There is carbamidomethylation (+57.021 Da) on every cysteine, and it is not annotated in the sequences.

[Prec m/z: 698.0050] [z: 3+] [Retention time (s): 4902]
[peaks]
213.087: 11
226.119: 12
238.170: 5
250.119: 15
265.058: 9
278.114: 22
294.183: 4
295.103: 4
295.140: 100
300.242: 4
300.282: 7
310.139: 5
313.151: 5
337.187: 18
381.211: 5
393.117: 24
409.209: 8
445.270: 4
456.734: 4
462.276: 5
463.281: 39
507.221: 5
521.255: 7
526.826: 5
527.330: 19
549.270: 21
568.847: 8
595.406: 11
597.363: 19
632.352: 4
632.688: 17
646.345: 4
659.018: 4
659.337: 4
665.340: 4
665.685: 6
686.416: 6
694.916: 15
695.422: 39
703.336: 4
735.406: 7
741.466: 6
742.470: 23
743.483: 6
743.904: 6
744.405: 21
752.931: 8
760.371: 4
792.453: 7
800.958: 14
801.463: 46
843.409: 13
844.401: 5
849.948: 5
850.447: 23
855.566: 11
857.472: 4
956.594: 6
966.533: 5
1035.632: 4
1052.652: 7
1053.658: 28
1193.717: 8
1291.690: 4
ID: S[Phospho]PQPDPVGT[Phospho]PTIFK[Label:2H(4)]PQSK[Label:2H(4)], 0.99
Modified residues: phosphorylation on S1, phosphorylation on T9, a SILAC label on K14 and a SILAC label on K18
Chemical formula: C87H132[2H]8N22O33P2
Error: +0.1 ppm
Explained intensity: 66%
Bond coverage: 10 of 17
Protein match: Proliferation marker protein Ki-67 (MKI67, P46013)
Protein positions: 2223-2240
Species: Homo sapiens
Measured neutral mass: 2090.993 Da
Residues the ladder does not order: S1-P2, P4-D5, P6-V7, G8-T9, T11-I12, P15-Q16, S17-K18
Labelled peaks: {"213.087": "int PD", "226.119": "int PQ", "238.170": "y2", "265.058": "b2", "295.140": "b3-H3PO4", "310.139": "int PDP", "313.151": "int PQS", "393.117": "b3", "409.209": "int PDPV", "445.270": "y4-H2O", "463.281": "y4", "507.221": "b5-H3PO4", "527.330": "y9^2+", "568.847": "y10-H3PO4^2+", "595.406": "y5", "597.363": "y11-H3PO4^2+", "646.345": "y11^2+", "665.340": "precursor-H3PO4^3+", "695.422": "y13-H3PO4^2+", "703.336": "b7-H3PO4", "735.406": "y13-H2O^2+", "742.470": "y6", "744.405": "y13^2+", "752.931": "y14-H3PO4^2+", "760.371": "b8-H3PO4", "801.463": "y15-H3PO4^2+", "850.447": "y15^2+", "956.594": "y8", "1053.658": "y9", "1193.717": "y11-H3PO4", "1291.690": "y11"}

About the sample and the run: The sample was sourced from Homo sapiens. Cleavage enzyme: trypsin. Tandem mass spectra were obtained on Q Exactive HF-X by means of HCD fragmentation.